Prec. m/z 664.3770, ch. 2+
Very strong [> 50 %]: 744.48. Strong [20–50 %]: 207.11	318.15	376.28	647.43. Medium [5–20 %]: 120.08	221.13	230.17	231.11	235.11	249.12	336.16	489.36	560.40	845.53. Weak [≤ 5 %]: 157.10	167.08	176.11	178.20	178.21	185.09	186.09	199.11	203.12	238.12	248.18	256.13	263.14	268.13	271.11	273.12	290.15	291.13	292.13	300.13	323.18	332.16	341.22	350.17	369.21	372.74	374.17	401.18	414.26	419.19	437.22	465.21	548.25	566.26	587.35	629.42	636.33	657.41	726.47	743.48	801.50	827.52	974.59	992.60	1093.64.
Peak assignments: 120.08 [immonium F]; 157.10 [internal PS-28]; 167.08 [internal PS-18]; 185.09 [internal PS]; 199.11 [internal TP]; 207.11 [a2]; 221.13 [internal FT-28]; 230.17 [cleaved tag]; 231.11 [internal FT-18]; 235.11 [b2]; 238.12 [internal PSA-18]; 249.12 [internal FT]; 256.13 [internal PSA]; 318.15 [b3-18]; 332.16 [internal TFT-18]; 336.16 [b3]; 350.17 [internal TFT]; 369.21 [internal PSAL]; 372.74 [y5^2]; 376.28 [y1]; 414.26 [y6-18^2]; 465.21 [b4-18]; 489.36 [y2]; 560.40 [y3]; 566.26 [b5-18]; 629.42 [y4-18]; 647.43 [y4]; 726.47 [y5-18]; 744.48 [y5]; 827.52 [y6-18]; 845.53 [y6]; 974.59 [y7-18]; 992.60 [y7]; 1093.64 [y8]
Matches:
* SFTFTPSALK(+229.16) (prob. 99%)
Mods: a TMT 6/10/11-plex tag on K10
Theoretical neutral mass: 1326.7386 Da
Error: +0.6 ppm
Share of listed intensity explained: 89%

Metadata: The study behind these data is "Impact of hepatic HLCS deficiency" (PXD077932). Source species: Mus musculus. Study of how liver-specific loss of the biotin ligase Hlcs, which removes all biotin-dependent carboxylation, changes the liver proteome. Livers of 24 h fasted Hlcs floxed mice injected with eGFP (control) or iCre virus were pooled in one TMT 10-plex set and fractionated into 24 fractions. Protein digestion was performed with trypsin. MS2 spectra: HCD, acquired on Orbitrap Fusion Lumos.